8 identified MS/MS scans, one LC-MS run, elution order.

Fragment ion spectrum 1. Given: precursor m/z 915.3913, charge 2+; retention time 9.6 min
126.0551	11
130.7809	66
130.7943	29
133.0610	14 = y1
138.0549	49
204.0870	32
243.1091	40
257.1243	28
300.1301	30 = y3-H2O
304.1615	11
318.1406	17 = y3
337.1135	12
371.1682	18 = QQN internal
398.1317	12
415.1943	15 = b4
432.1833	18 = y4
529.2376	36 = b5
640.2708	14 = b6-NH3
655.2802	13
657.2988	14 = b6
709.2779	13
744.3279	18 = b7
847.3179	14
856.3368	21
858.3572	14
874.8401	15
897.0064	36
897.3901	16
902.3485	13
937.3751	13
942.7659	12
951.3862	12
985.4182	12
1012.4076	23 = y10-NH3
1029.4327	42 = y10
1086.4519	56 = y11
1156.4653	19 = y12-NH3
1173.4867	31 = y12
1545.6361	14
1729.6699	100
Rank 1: ASQQNQSGPSGNNQNQGN
Confidence: confident

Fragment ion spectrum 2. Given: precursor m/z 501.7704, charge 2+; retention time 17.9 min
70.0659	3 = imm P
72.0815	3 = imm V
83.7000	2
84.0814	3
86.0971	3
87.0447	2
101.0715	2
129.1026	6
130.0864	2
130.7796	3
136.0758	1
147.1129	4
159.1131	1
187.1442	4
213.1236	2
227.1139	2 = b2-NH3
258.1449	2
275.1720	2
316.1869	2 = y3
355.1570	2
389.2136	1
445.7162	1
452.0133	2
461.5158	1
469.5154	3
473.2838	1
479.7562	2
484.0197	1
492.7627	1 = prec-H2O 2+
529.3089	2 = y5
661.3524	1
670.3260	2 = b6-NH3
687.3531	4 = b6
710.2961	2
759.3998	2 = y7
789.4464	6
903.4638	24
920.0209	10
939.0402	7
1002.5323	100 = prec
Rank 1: SRTEGRPTV
Confidence: fairly confident

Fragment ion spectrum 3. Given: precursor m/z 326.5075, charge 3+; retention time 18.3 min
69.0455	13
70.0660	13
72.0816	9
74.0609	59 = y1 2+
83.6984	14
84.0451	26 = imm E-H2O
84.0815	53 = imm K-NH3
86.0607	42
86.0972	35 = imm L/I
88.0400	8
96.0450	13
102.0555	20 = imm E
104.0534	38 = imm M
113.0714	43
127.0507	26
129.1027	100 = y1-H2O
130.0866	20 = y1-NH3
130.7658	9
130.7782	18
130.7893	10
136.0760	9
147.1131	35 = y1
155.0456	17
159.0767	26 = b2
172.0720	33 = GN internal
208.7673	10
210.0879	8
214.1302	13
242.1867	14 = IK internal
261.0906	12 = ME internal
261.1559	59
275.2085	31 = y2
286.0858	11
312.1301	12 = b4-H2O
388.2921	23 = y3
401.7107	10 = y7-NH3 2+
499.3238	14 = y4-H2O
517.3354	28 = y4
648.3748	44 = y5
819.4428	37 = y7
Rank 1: GTGNMEIKK
Confidence: confident

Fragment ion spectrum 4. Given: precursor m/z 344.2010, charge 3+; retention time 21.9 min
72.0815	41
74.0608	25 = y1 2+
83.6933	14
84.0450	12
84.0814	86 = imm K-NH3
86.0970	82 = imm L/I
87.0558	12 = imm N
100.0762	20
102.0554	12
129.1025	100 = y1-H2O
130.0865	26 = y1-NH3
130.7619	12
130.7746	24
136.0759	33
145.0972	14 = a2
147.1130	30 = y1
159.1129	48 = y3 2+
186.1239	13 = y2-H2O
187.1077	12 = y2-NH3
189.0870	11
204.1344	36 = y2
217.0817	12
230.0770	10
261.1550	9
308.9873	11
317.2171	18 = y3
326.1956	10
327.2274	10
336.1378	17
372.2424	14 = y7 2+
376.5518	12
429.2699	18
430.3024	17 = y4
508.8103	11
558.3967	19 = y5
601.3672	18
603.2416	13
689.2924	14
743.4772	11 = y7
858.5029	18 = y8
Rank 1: ATDNAKIIGK
Confidence: confident

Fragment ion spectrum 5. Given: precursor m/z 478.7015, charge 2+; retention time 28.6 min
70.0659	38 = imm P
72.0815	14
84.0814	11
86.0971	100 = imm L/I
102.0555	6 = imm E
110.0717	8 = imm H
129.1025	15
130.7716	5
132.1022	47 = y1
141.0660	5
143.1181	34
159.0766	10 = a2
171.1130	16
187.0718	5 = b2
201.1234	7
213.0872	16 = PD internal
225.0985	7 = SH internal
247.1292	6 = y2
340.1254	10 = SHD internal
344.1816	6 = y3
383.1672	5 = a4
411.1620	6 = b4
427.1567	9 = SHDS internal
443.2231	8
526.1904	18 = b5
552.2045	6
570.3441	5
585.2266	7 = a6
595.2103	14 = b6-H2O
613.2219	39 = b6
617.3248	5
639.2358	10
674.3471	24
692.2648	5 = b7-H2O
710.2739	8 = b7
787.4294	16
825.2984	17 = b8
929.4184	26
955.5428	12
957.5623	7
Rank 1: GESHDSPDL
Confidence: confident

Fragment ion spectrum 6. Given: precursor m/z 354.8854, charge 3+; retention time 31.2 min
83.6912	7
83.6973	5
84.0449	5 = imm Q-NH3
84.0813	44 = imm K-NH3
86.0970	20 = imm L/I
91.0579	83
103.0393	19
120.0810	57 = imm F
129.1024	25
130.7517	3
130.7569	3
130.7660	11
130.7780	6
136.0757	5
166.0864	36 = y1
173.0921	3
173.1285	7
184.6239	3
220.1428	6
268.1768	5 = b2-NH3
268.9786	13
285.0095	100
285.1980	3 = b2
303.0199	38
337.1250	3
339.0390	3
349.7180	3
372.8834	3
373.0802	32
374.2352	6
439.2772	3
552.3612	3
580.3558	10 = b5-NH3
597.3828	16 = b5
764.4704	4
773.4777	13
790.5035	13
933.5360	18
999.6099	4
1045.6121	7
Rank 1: KRQAIKTAF
Confidence: fairly confident

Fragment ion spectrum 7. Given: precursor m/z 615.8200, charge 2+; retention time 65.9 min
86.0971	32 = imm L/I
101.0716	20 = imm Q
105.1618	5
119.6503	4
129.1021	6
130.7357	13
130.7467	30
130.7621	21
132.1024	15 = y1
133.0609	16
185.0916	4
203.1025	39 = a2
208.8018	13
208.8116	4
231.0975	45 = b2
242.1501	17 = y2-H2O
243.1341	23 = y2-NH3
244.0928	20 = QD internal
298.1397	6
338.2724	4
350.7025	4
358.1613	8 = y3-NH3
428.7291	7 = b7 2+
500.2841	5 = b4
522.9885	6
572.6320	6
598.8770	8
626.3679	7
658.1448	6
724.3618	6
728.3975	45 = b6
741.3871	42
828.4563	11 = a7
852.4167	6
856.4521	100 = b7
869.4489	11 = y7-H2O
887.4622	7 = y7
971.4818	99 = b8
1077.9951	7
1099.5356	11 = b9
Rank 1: TEIRDLQDQL
Confidence: confident

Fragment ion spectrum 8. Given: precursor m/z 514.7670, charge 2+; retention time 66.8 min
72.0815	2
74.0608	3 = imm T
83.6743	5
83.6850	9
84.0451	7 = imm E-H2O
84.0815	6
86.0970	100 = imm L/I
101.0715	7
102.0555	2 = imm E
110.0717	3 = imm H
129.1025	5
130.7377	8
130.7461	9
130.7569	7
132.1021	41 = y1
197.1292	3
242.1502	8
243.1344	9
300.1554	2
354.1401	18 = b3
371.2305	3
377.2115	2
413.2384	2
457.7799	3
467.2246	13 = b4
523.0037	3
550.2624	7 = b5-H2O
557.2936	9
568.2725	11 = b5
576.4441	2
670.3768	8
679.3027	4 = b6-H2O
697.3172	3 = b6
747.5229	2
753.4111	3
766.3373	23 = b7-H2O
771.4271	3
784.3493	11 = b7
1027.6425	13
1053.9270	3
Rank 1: SEHLTESIL
Confidence: confident

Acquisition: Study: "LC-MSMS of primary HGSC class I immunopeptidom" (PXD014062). Species: Homo sapiens. Tumor homogenized in CHAPS lysis buffer; MHC class I peptides immunoprecipitated with W6/32 antibody beads, dried; nano-LC C18 56-min gradient on Q Exactive HF, data-dependent top-20 MS/MS. Sample details: material: ovarian tumor tissue; clinical group: high-grade serous ovarian carcinoma; extract: MHC class I immunoprecipitated peptides (W6/32). The spectra come from peptides that were not subjected to protease digestion. Acquisition instrument: Q Exactive HF.